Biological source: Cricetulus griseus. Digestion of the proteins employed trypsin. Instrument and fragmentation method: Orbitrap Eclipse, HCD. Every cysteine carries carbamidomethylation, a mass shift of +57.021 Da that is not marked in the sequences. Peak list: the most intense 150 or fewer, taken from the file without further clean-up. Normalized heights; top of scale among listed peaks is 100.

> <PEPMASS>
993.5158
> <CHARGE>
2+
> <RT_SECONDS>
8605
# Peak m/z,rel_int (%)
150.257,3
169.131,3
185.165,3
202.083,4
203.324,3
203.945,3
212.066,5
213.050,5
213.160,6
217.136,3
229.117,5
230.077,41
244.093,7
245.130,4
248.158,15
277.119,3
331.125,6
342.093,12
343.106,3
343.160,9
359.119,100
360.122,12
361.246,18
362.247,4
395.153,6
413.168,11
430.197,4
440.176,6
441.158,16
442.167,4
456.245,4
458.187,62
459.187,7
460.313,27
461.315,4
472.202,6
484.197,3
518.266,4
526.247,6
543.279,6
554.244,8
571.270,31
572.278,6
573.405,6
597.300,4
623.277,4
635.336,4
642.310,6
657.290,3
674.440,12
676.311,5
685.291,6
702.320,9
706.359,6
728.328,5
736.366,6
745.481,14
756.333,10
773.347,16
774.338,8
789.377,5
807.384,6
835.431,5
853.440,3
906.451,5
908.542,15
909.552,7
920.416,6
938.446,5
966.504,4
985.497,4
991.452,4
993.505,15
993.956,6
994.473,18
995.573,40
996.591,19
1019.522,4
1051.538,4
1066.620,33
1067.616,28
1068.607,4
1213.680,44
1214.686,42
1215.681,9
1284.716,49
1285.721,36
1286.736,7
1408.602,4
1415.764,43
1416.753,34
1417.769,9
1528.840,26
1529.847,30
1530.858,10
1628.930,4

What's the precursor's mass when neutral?
(m/z − 1.00728) × 2 = 1985.017 Da.

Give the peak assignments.
y(2) +TK 248.158 | y(3) +L 361.246 | y(4) +V 460.313 | y(6) +TI 674.440 | y(7) +A 745.481 | y(8) +Y 908.542 | y(9) +S 995.573 | y(10) +A 1066.620 | y(11) +F 1213.680 | y(12) +A 1284.716 | y(13) +M 1415.764 | y(14) +L 1528.840 | b(2) +DN 230.077 | b(3) +E 359.119 | b(4) +V 458.187 | b(5) +L 571.270 | b(7) +MA 773.347 | b(8) +F 920.416 | b(9) +A 991.452 | b(2)-H2O 212.066 | b(2)-NH3 213.050 | b(3)-NH3 342.093 | b(4)-H2O 440.176 | b(4)-NH3 441.158 | b(5)-NH3 554.244 | b(6)-NH3 685.291 | a(2) 202.083 | a(3) 331.125 | a(5) 543.279 | internal-VL-CO 185.165 | internal-VL 213.160 | internal-LM-CO 217.136 | internal-EV 229.117 | internal-NE 244.093 | internal-LM 245.130 | internal-NEV 343.160 | internal-NEVL 456.245 | b(3) isotope 360.122 | y(3) isotope 362.247 | b(4) isotope 459.187 | y(4) isotope 461.315 | b(5) isotope 572.278 | y(8) isotope 909.552 | y(10) isotope 1067.616 | y(11) isotope 1214.686 | y(11) 2nd isotope 1215.681 | y(12) isotope 1285.721 | y(14) isotope 1529.847 | y(14) 2nd isotope 1530.858

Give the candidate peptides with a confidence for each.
{"DNEVLMAFASYATIVLTK": "99%"}